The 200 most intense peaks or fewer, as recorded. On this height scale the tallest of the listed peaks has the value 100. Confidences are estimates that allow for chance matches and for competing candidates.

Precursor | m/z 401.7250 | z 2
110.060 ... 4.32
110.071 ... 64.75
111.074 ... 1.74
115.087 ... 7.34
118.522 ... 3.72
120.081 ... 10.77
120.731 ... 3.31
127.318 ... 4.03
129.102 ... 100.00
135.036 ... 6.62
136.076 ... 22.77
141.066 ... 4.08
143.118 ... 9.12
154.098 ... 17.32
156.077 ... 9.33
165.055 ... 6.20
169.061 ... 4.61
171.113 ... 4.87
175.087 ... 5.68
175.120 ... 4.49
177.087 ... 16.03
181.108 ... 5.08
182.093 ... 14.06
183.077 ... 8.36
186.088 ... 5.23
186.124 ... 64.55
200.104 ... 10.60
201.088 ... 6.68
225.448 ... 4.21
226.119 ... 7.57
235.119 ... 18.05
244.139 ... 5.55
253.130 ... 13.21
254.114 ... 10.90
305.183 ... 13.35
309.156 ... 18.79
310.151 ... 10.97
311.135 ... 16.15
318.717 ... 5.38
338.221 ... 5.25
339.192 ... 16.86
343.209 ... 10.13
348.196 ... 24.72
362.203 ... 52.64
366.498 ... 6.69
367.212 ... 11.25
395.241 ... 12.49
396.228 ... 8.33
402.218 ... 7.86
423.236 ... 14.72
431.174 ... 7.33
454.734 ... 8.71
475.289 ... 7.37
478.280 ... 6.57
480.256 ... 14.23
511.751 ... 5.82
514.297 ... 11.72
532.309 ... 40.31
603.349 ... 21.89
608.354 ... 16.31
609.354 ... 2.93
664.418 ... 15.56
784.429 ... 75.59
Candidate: QAAGIGKSA, probability 99%
PTMs: none
Monoisotopic mass: 801.4345 Da
Precursor error: +1.2 ppm
Bonds covered: 6 of 8
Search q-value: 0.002
Source protein: Vacuolar protein-sorting-associated protein 36 (VPS36, Q86VN1)
Observed mass: 801.435 Da
Interpreted peaks: 362.20: y4, 532.31: y6, 348.20: b8-18^2, 603.35: y7, 608.35: b7-18, 311.14: b4-17, 177.09: y2, 423.24: b5-18, 480.26: b6-18, 182.09: b2-18, 305.18: y3, 253.13: b3-18, 514.30: y6-18, 310.15: b4-18, 254.11: b3-17, 200.10: b2, 183.08: b2-17, 475.29: y5, 609.35: b7-18 iso1

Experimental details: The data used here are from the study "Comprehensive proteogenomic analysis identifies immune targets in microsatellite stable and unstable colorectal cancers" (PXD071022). Origin (species): Homo sapiens. No digest: the peptides were measured without adding a protease. Mass spectrometer used: Orbitrap Ascend.